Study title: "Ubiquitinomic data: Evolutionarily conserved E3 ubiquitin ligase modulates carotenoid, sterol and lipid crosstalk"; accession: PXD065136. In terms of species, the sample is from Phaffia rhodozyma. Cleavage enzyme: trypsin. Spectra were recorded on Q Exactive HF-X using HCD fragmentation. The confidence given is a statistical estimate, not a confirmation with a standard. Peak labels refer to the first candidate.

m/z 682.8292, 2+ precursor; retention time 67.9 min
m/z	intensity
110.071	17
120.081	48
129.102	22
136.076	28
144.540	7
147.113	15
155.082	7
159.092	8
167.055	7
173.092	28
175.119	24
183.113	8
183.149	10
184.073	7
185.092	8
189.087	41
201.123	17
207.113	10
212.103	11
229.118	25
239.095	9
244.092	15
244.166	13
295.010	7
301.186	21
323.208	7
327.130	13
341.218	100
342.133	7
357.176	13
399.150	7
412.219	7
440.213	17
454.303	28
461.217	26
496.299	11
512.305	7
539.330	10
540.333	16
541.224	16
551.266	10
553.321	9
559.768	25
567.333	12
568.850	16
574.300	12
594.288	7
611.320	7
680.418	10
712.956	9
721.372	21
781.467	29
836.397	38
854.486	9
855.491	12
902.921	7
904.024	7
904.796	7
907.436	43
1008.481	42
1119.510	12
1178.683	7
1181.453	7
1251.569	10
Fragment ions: y1 +K at 147.113 | y2 +P at 244.166 | y3 +G at 301.186 | y4 +C(+57.02) at 461.217 | y5 +L at 574.300 | y6 +F at 721.372 | y7 +D at 836.397 | y8 +A at 907.436 | y9 +T at 1008.481 | y11 +DQ at 1251.569 | b2 +LD at 229.118 | b3 +Q at 357.176 | y1-H2O at 129.102 | y10-NH3 at 1119.510 | y10-H2O++ at 559.768 | b4-H2O at 440.213 | a2 at 201.123 | immonium F at 120.081
Suggested sequence: LDQTADFLC(+57.02)GPK
Conf.: 99%
Alternatives: none
Mods: carbamidomethylation on C9 | Formula: C59H93N15O20S | Observed mass: 1363.644 Da | Order not fixed by the main ion series: none